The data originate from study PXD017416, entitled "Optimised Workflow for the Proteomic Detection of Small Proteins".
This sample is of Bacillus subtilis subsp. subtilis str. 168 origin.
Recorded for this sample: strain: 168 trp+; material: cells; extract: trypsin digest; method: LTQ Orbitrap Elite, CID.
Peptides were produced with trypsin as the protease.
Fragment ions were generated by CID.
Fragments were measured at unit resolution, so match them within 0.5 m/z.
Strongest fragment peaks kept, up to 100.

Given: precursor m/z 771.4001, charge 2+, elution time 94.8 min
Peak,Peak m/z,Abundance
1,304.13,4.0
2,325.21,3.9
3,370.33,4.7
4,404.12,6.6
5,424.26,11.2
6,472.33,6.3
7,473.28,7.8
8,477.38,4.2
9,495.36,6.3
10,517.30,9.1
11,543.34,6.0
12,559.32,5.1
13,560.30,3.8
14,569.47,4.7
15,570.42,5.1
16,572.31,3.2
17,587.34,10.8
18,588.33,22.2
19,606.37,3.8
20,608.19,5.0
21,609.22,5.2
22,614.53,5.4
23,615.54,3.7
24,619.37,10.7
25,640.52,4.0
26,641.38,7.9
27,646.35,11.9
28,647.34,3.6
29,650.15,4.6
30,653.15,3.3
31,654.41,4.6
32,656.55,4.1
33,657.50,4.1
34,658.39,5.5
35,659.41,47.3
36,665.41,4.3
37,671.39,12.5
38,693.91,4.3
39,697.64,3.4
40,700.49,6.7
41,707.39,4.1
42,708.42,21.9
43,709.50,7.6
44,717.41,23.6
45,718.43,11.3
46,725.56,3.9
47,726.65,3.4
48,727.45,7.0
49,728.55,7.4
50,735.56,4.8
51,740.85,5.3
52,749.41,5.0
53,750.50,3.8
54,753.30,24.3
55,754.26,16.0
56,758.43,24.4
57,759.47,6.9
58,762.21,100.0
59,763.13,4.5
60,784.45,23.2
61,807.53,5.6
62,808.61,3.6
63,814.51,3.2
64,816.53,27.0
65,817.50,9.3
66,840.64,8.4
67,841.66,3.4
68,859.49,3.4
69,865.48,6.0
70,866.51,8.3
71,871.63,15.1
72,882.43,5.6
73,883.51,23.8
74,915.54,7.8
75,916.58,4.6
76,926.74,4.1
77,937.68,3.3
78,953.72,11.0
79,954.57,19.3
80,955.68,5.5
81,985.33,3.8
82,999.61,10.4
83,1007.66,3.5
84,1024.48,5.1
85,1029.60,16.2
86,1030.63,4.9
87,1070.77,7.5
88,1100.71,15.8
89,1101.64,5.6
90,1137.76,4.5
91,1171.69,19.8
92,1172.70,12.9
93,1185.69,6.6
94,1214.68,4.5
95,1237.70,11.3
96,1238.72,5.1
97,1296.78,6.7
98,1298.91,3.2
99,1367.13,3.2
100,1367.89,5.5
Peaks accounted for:
y4+ 473.28
y5+ 588.33
y6+ 659.41
y7+ 758.43
y8+ 871.63
y9+ 999.61
y11+ 1185.69
b4+ 472.33
b5+ 543.34
b6+ 671.39
b7+ 784.45
b8+ 883.51
b9+ 954.57
b12+ 1296.78
y5-H2O+ 570.42
b6-NH3+ 654.41
b8-H2O+ 865.48
b8-NH3+ 866.51
p-H2O++ 762.21
y7+ isotope 759.47
b9+ isotope 955.68
Putative peptide: (cam)-ADLDAQLVADNIAR
Match confidence: 0.70
Neutral mass: 1540.786 Da